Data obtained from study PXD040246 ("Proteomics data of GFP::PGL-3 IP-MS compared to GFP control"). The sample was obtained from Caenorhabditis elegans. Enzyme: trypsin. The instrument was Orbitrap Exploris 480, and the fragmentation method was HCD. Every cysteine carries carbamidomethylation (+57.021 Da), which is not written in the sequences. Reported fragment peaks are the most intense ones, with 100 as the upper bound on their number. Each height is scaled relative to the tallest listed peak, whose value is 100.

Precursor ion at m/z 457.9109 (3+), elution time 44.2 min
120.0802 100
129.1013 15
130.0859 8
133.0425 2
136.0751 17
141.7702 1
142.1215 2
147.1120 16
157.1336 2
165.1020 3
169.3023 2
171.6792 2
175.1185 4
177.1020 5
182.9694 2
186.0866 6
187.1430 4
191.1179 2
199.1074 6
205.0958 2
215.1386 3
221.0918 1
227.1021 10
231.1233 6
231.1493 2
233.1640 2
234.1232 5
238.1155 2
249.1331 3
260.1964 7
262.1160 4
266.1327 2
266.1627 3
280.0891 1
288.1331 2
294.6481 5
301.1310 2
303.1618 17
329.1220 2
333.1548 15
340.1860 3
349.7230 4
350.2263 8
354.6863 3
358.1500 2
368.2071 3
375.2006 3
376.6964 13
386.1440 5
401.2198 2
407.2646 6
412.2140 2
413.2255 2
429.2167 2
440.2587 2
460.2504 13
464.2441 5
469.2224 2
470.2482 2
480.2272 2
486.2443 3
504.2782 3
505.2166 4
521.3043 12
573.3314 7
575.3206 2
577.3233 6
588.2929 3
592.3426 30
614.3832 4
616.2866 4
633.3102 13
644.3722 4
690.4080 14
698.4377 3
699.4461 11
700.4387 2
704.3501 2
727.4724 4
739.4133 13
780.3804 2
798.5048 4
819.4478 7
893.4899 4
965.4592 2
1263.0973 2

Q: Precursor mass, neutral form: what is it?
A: Multiplying (m/z − 1.00728) by 3 gives a neutral mass of 1370.711 Da.

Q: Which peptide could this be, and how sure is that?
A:
1) KHYGFFANFLK (high)

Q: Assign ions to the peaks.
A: 120.0802 [imm. F]; 592.3426 [y5]; 136.0751 [imm. Y]; 147.1120 [y1]; 129.1013 [y1-H2O]; 333.1548 [int FAN]; 739.4133 [y6]; 633.3102 [b5]; 521.3043 [y4]; 130.0859 [y1-NH3]; 260.1964 [y2]; 186.0866 [int AN]; 407.2646 [y3]; 234.1232 [int NF-CO]; 177.1020 [int GF-CO]; 616.2866 [b5-NH3]; 505.2166 [int HYGF]; 262.1160 [int NF]; 486.2443 [b4]; 504.2782 [y4-NH3]; 375.2006 [int NFL]; 266.1627 [b2]; 249.1331 [b2-NH3]; 469.2224 [b4-NH3]; 301.1310 [int HY]; 965.4592 [b8]; 429.2167 [b3]; 205.0958 [int GF]; 575.3206 [y5-NH3]; 780.3804 [b6]; 358.1500 [int HYG]; 221.0918 [int YG]

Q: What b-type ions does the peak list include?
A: b2, b3, b4, b5, b6 and b8.

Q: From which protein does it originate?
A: Probable glutathione S-transferase 7 (gst-7, P91253), residues 131 to 141.

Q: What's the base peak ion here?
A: m/z 120.0802 is imm. F: the immonium ion of phenylalanine.

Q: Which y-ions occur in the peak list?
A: y1, y2, y3, y4, y5 and y6.